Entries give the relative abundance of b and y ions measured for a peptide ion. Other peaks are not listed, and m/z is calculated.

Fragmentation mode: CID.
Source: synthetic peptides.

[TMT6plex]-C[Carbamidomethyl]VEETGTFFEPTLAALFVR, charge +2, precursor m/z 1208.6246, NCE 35
m_z=390.20 | rel_int=11 | ann=b_1+
m_z=489.27 | rel_int=20 | ann=b_2+
m_z=534.34 | rel_int=10 | ann=y_4+
m_z=618.31 | rel_int=25 | ann=b_3+
m_z=676.41 | rel_int=12 | ann=y_6+
m_z=747.35 | rel_int=36 | ann=b_4+
m_z=789.50 | rel_int=3 | ann=y_7+
m_z=848.40 | rel_int=26 | ann=b_5+
m_z=905.42 | rel_int=11 | ann=b_6+
m_z=987.60 | rel_int=100 | ann=y_9+
m_z=1006.47 | rel_int=19 | ann=b_7+
m_z=1014.03 | rel_int=3 | ann=y_18++
m_z=1116.64 | rel_int=23 | ann=y_10+
m_z=1153.54 | rel_int=27 | ann=b_8+
m_z=1263.71 | rel_int=36 | ann=y_11+
m_z=1300.61 | rel_int=12 | ann=b_9+
m_z=1410.78 | rel_int=38 | ann=y_12+
m_z=1429.65 | rel_int=89 | ann=b_10+
m_z=1511.83 | rel_int=9 | ann=y_13+
m_z=1568.85 | rel_int=43 | ann=y_14+
m_z=1669.89 | rel_int=28 | ann=y_15+
m_z=1740.84 | rel_int=12 | ann=b_13+
m_z=1798.94 | rel_int=7 | ann=y_16+
m_z=1811.87 | rel_int=5 | ann=b_14+
m_z=1927.98 | rel_int=14 | ann=y_17+
m_z=1995.99 | rel_int=6 | ann=b_16+

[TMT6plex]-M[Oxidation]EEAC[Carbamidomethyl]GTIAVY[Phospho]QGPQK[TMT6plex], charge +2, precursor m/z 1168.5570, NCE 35
m_z=376.28 | rel_int=6 | ann=y_1+
m_z=377.21 | rel_int=2 | ann=b_1+
m_z=504.33 | rel_int=3 | ann=y_2+
m_z=506.25 | rel_int=1 | ann=b_2+
m_z=601.39 | rel_int=7 | ann=y_3+
m_z=635.29 | rel_int=2 | ann=b_3+
m_z=658.41 | rel_int=10 | ann=y_4+
m_z=706.33 | rel_int=4 | ann=b_4+
m_z=707.37 | rel_int=1 | ann=y_10++
m_z=786.47 | rel_int=4 | ann=y_5+
m_z=851.42 | rel_int=2 | ann=y_13++
m_z=866.36 | rel_int=5 | ann=b_5+
m_z=915.94 | rel_int=2 | ann=y_14++
m_z=923.38 | rel_int=7 | ann=b_6+
m_z=1024.43 | rel_int=7 | ann=b_7+
m_z=1029.50 | rel_int=22 | ann=y_6+
m_z=1128.57 | rel_int=72 | ann=y_7+
m_z=1137.51 | rel_int=100 | ann=b_8+
m_z=1199.60 | rel_int=23 | ann=y_8+
m_z=1208.55 | rel_int=6 | ann=b_9+
m_z=1307.62 | rel_int=11 | ann=b_10+
m_z=1312.69 | rel_int=4 | ann=y_9+
m_z=1413.73 | rel_int=2 | ann=y_10+
m_z=1470.76 | rel_int=4 | ann=y_11+
m_z=1630.79 | rel_int=1 | ann=y_12+
m_z=1678.71 | rel_int=1 | ann=b_12+
m_z=1701.82 | rel_int=4 | ann=y_13+
m_z=1735.73 | rel_int=3 | ann=b_13+
m_z=1830.87 | rel_int=1 | ann=y_14+
m_z=1960.84 | rel_int=2 | ann=b_15+

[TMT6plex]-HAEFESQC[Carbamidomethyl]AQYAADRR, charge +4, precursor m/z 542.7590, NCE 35
m_z=166.11 | rel_int=6 | ann=y_2++
m_z=175.12 | rel_int=2 | ann=y_1+
m_z=219.64 | rel_int=2 | ann=b_2++
m_z=284.16 | rel_int=22 | ann=b_3++
m_z=331.22 | rel_int=8 | ann=y_2+
m_z=357.69 | rel_int=23 | ann=b_4++
m_z=367.23 | rel_int=16 | ann=b_1+
m_z=370.84 | rel_int=2 | ann=y_9+++
m_z=376.20 | rel_int=6 | ann=y_6++
m_z=413.53 | rel_int=6 | ann=y_10+++
m_z=422.21 | rel_int=36 | ann=b_5++
m_z=438.27 | rel_int=12 | ann=b_2+
m_z=440.23 | rel_int=3 | ann=y_7++
m_z=442.54 | rel_int=6 | ann=y_11+++
m_z=446.25 | rel_int=2 | ann=y_3+
m_z=465.73 | rel_int=10 | ann=b_6++
m_z=475.74 | rel_int=10 | ann=y_8++
m_z=485.55 | rel_int=2 | ann=y_12+++
m_z=517.28 | rel_int=14 | ann=y_4+
m_z=529.76 | rel_int=8 | ann=b_7++
m_z=534.58 | rel_int=15 | ann=y_13+++
m_z=555.76 | rel_int=34 | ann=y_9++
m_z=567.31 | rel_int=32 | ann=b_3+
m_z=577.59 | rel_int=1 | ann=y_14+++
m_z=588.32 | rel_int=2 | ann=y_5+
m_z=601.27 | rel_int=2 | ann=y_15+++
m_z=609.77 | rel_int=2 | ann=b_8++
m_z=619.79 | rel_int=22 | ann=y_10++
m_z=645.29 | rel_int=4 | ann=b_9++
m_z=663.30 | rel_int=100 | ann=y_11++
m_z=665.31 | rel_int=3 | ann=b_15+++
m_z=709.32 | rel_int=3 | ann=b_10++
m_z=714.38 | rel_int=11 | ann=b_4+
m_z=727.83 | rel_int=38 | ann=y_12++
m_z=801.36 | rel_int=43 | ann=y_13++
m_z=826.37 | rel_int=1 | ann=b_12++
m_z=843.42 | rel_int=6 | ann=b_5+
m_z=865.88 | rel_int=3 | ann=y_14++
m_z=901.40 | rel_int=1 | ann=y_15++
m_z=919.40 | rel_int=12 | ann=b_14++
m_z=930.45 | rel_int=2 | ann=b_6+

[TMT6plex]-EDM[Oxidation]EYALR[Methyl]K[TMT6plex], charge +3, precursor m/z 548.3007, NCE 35
m_z=188.64 | rel_int=1 | ann=y_1++
m_z=273.70 | rel_int=1 | ann=y_2++
m_z=330.24 | rel_int=2 | ann=y_3++
m_z=359.21 | rel_int=5 | ann=b_1+
m_z=365.76 | rel_int=1 | ann=y_4++
m_z=376.28 | rel_int=18 | ann=y_1+
m_z=447.29 | rel_int=100 | ann=y_5++
m_z=474.24 | rel_int=38 | ann=b_2+
m_z=511.81 | rel_int=5 | ann=y_6++
m_z=585.33 | rel_int=45 | ann=y_7++
m_z=621.28 | rel_int=2 | ann=b_3+
m_z=634.31 | rel_int=8 | ann=b_8++
m_z=642.84 | rel_int=6 | ann=y_8++
m_z=659.48 | rel_int=1 | ann=y_3+
m_z=750.32 | rel_int=24 | ann=b_4+
m_z=913.38 | rel_int=4 | ann=b_5+
m_z=984.42 | rel_int=7 | ann=b_6+
m_z=1097.50 | rel_int=2 | ann=b_7+

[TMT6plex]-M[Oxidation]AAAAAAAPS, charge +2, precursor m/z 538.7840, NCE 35
m_z=203.10 | rel_int=43 | ann=y_2+
m_z=274.14 | rel_int=5 | ann=y_3+
m_z=345.18 | rel_int=1 | ann=y_4+
m_z=416.21 | rel_int=2 | ann=y_5+
m_z=487.25 | rel_int=2 | ann=y_6+
m_z=661.35 | rel_int=1 | ann=b_5+
m_z=732.39 | rel_int=2 | ann=b_6+
m_z=803.43 | rel_int=9 | ann=b_7+
m_z=874.47 | rel_int=100 | ann=b_8+

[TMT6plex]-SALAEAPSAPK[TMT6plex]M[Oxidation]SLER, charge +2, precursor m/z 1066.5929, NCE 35
m_z=317.20 | rel_int=4 | ann=b_1+
m_z=388.24 | rel_int=13 | ann=b_2+
m_z=501.32 | rel_int=28 | ann=b_3+
m_z=504.28 | rel_int=3 | ann=y_4+
m_z=572.36 | rel_int=28 | ann=b_4+
m_z=651.31 | rel_int=2 | ann=y_5+
m_z=680.88 | rel_int=3 | ann=y_10++
m_z=701.40 | rel_int=90 | ann=b_5+
m_z=716.40 | rel_int=9 | ann=y_11++
m_z=772.44 | rel_int=100 | ann=b_6+
m_z=780.92 | rel_int=2 | ann=y_12++
m_z=816.43 | rel_int=2 | ann=y_13++
m_z=869.49 | rel_int=5 | ann=b_7+
m_z=872.98 | rel_int=2 | ann=y_14++
m_z=908.50 | rel_int=5 | ann=y_15++
m_z=915.02 | rel_int=1 | ann=b_14++
m_z=956.53 | rel_int=30 | ann=b_8+
m_z=979.54 | rel_int=10 | ann=b_15++
m_z=1008.57 | rel_int=1 | ann=y_6+
m_z=1027.56 | rel_int=21 | ann=b_9+
m_z=1105.62 | rel_int=26 | ann=y_7+
m_z=1176.66 | rel_int=6 | ann=y_8+
m_z=1263.69 | rel_int=5 | ann=y_9+
m_z=1360.75 | rel_int=85 | ann=y_10+
m_z=1431.78 | rel_int=43 | ann=y_11+
m_z=1481.87 | rel_int=6 | ann=b_11+
m_z=1560.83 | rel_int=15 | ann=y_12+
m_z=1628.91 | rel_int=2 | ann=b_12+
m_z=1631.86 | rel_int=14 | ann=y_13+
m_z=1744.95 | rel_int=5 | ann=y_14+
m_z=1815.98 | rel_int=3 | ann=y_15+
m_z=1958.07 | rel_int=10 | ann=b_15+

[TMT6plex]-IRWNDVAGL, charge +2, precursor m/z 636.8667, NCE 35
m_z=343.25 | rel_int=19 | ann=b_1+
m_z=359.23 | rel_int=2 | ann=y_4+
m_z=400.24 | rel_int=4 | ann=b_4++
m_z=457.76 | rel_int=100 | ann=b_5++
m_z=465.74 | rel_int=3 | ann=y_8++
m_z=474.26 | rel_int=1 | ann=y_5+
m_z=499.36 | rel_int=5 | ann=b_2+
m_z=507.29 | rel_int=32 | ann=b_6++
m_z=542.81 | rel_int=47 | ann=b_7++
m_z=571.32 | rel_int=41 | ann=b_8++
m_z=799.48 | rel_int=1 | ann=b_4+
m_z=914.50 | rel_int=6 | ann=b_5+
m_z=930.48 | rel_int=9 | ann=y_8+
m_z=1013.57 | rel_int=5 | ann=b_6+
m_z=1084.61 | rel_int=4 | ann=b_7+
m_z=1141.63 | rel_int=2 | ann=b_8+

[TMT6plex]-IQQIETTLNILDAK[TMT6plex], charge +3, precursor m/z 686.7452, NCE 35
m_z=343.25 | rel_int=4 | ann=b_1+
m_z=376.28 | rel_int=66 | ann=y_1+
m_z=447.31 | rel_int=58 | ann=y_2+
m_z=451.78 | rel_int=3 | ann=y_6++
m_z=471.31 | rel_int=6 | ann=b_2+
m_z=508.32 | rel_int=1 | ann=y_7++
m_z=562.34 | rel_int=96 | ann=y_3+
m_z=599.37 | rel_int=9 | ann=b_3+
m_z=675.42 | rel_int=100 | ann=y_4+
m_z=712.46 | rel_int=18 | ann=b_4+
m_z=788.51 | rel_int=12 | ann=y_5+
m_z=841.50 | rel_int=69 | ann=b_5+
m_z=902.55 | rel_int=18 | ann=y_6+
m_z=942.55 | rel_int=15 | ann=b_6+
m_z=1015.63 | rel_int=1 | ann=y_7+
m_z=1043.59 | rel_int=10 | ann=b_7+
m_z=1156.68 | rel_int=12 | ann=b_8+
m_z=1270.72 | rel_int=6 | ann=b_9+

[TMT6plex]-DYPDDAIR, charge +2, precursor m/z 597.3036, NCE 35
m_z=175.12 | rel_int=6 | ann=y_1+
m_z=288.20 | rel_int=1 | ann=y_2+
m_z=345.20 | rel_int=31 | ann=b_1+
m_z=359.24 | rel_int=73 | ann=y_3+
m_z=474.27 | rel_int=84 | ann=y_4+
m_z=508.26 | rel_int=21 | ann=b_2+
m_z=605.31 | rel_int=1 | ann=b_3+
m_z=686.35 | rel_int=17 | ann=y_6+
m_z=720.34 | rel_int=91 | ann=b_4+
m_z=835.37 | rel_int=100 | ann=b_5+
m_z=849.41 | rel_int=40 | ann=y_7+
m_z=906.40 | rel_int=36 | ann=b_6+
m_z=1019.49 | rel_int=19 | ann=b_7+

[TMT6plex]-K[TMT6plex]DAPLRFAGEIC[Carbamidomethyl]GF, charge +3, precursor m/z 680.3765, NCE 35
m_z=223.11 | rel_int=4 | ann=y_2+
m_z=294.22 | rel_int=2 | ann=b_1++
m_z=351.73 | rel_int=45 | ann=b_2++
m_z=383.14 | rel_int=9 | ann=y_3+
m_z=387.25 | rel_int=7 | ann=b_3++
m_z=492.32 | rel_int=2 | ann=b_5++
m_z=496.22 | rel_int=1 | ann=y_4+
m_z=570.37 | rel_int=4 | ann=b_6++
m_z=585.29 | rel_int=2 | ann=y_10++
m_z=587.43 | rel_int=2 | ann=b_1+
m_z=625.27 | rel_int=51 | ann=y_5+
m_z=643.90 | rel_int=8 | ann=b_7++
m_z=702.46 | rel_int=12 | ann=b_2+
m_z=707.93 | rel_int=6 | ann=b_9++
m_z=772.45 | rel_int=100 | ann=b_10++
m_z=773.49 | rel_int=16 | ann=b_3+
m_z=829.00 | rel_int=73 | ann=b_11++
m_z=900.39 | rel_int=2 | ann=y_8+
m_z=909.01 | rel_int=19 | ann=b_12++
m_z=937.52 | rel_int=32 | ann=b_13++
m_z=1266.63 | rel_int=4 | ann=y_11+
m_z=1337.67 | rel_int=10 | ann=y_12+

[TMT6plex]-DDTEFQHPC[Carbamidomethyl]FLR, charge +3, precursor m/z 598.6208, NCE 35
m_z=175.12 | rel_int=1 | ann=y_1+
m_z=288.20 | rel_int=1 | ann=y_2+
m_z=345.20 | rel_int=2 | ann=b_1+
m_z=346.68 | rel_int=9 | ann=y_5++
m_z=415.21 | rel_int=8 | ann=y_6++
m_z=435.27 | rel_int=3 | ann=y_3+
m_z=460.22 | rel_int=13 | ann=b_2+
m_z=551.75 | rel_int=32 | ann=b_7++
m_z=561.27 | rel_int=3 | ann=b_3+
m_z=680.30 | rel_int=2 | ann=b_9++
m_z=690.31 | rel_int=34 | ann=b_4+
m_z=692.35 | rel_int=100 | ann=y_5+
m_z=725.33 | rel_int=2 | ann=y_11++
m_z=810.37 | rel_int=11 | ann=b_11++
m_z=829.41 | rel_int=18 | ann=y_6+
m_z=837.38 | rel_int=11 | ann=b_5+
m_z=957.47 | rel_int=2 | ann=y_7+
m_z=965.44 | rel_int=38 | ann=b_6+
m_z=1102.50 | rel_int=4 | ann=b_7+